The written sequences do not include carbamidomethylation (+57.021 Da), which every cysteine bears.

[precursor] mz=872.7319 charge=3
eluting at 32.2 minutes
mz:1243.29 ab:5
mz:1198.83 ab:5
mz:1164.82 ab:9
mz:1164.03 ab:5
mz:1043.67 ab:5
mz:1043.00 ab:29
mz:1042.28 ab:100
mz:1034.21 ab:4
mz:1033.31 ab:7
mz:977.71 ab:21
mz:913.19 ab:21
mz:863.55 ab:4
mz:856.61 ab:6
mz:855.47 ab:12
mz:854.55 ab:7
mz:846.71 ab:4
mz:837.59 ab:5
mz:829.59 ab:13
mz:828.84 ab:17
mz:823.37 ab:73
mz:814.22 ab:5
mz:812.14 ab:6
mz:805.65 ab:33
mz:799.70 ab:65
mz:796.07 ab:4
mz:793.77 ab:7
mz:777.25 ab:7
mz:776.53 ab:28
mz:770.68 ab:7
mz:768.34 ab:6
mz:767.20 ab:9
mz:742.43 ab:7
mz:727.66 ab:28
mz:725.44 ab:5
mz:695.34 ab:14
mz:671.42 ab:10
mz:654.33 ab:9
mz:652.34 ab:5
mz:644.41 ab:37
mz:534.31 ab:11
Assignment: GTRPDTNEEIERHSSDEEPFSAL
Match confidence: 90%
Modifications: none
Formula: C108H166N32O44
Theoretical neutral mass: 2615.1736 Da
Source protein: Elongation factor G (fusA, P80868)
Residues: 289-311
Protein's organism: Bacillus subtilis
Neutral mass: 2615.174 Da
Termini: one end was not made by the enzyme
Ion assignments: y5 (534.31), b18+++ (695.34), b7-NH3 (725.44), b19+++ (727.66), b7 (742.43), b20+++ (776.53), b21+++ (805.65), b14++ (812.14), b15++ (855.47), b16++ (913.19), b17++ (977.71), b18++ (1042.28), b20++ (1164.03), b22++ (1243.29)

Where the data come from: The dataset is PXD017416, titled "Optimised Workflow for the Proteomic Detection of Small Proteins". Species of origin: Bacillus subtilis subsp. subtilis str. 168. Recorded for this sample: strain: 168 trp+; material: cells (intracellular proteins); extract: Lys-C digest; method: LTQ Orbitrap Elite, CID. Fragmented by CID. The fragment scans are low resolution (about ±0.5 m/z).